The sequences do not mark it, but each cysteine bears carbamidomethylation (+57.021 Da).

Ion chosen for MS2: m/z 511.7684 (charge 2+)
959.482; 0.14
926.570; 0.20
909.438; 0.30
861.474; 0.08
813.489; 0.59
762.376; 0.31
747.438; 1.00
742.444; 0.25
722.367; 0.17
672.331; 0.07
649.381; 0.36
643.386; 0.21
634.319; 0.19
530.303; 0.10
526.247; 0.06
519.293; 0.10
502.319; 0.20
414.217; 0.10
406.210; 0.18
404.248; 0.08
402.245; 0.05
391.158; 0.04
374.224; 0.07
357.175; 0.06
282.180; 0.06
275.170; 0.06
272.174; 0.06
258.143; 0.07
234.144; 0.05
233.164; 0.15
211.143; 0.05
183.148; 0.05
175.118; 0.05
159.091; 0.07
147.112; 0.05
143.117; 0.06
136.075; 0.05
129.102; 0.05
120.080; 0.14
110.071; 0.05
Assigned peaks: 147.112 y1 +K, 275.170 y2 +Q, 406.210 y3 +M, 519.293 y4 +I, 634.319 y5 +D, 762.376 y6 +Q, 909.438 y7 +F, 129.102 y1-H2O, 258.143 y2-NH3, 233.164 a2, 357.175 int QDI, 391.158 int FQD, 120.080 imm F
Rank 1: LFQDIMQK
Assignment confidence: firm
PTMs: none; Monoisotopic mass: 1021.5267 Da; Precursor mass error: -4.3 ppm; Explained intensity: 29%; Bond coverage: 7 of 7; Neutral mass: 1021.522 Da; Stretches of unproven order: none

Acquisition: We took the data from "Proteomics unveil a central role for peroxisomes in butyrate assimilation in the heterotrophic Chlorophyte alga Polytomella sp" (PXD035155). Material from Polytomella sp. SAG 198.80 was analysed. Sample details: strain: SAG 198.80; material: cells; medium: HAP medium with acetate (1 gC/L); time: exponential growth phase. Protein digestion was performed with trypsin. The instrument in this experiment was Q Exactive HF.